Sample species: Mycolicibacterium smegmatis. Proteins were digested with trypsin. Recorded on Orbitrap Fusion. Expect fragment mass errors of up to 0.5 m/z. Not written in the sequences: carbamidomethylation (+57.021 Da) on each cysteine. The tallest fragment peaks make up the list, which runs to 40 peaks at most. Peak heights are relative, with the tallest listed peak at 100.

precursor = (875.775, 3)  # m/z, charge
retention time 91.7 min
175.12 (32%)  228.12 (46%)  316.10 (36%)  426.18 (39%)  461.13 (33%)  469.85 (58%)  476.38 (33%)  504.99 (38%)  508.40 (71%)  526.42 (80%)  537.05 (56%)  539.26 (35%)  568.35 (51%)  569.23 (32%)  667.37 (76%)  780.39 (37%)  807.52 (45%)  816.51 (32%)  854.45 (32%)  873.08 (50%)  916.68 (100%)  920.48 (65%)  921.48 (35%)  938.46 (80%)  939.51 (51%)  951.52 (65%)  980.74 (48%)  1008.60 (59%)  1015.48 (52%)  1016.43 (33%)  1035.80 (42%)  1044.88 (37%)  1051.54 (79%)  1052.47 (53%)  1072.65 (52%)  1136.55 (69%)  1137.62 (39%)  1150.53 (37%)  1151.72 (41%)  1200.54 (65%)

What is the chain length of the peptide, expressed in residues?
25 residues in total.

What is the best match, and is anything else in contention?
SLDHDVLSALVQFGAGPSSM[Oxidation]AHTIR
Certainty: firm

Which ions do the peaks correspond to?
| m/z | ion |
|---|---|
| 175.12 | y1 |
| 316.10 | b3 |
| 469.85 | b9(2+) |
| 526.42 | y4 |
| 568.35 | b5 |
| 667.37 | b6 |
| 780.39 | b7 |
| 854.45 | b17(2+) |
| 938.46 | b9 |
| 939.51 | b9 iso1 |
| 1015.48 | y9 |
| 1016.43 | y9 iso1 |
| 1051.54 | b10 |
| 1052.47 | b10 iso1 |
| 1072.65 | y10 |
| 1150.53 | b11 |
| 1200.54 | y12 |

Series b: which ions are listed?
b3, b5, b6, b7, b9, b10, b11 and b17.

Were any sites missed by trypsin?
No, none.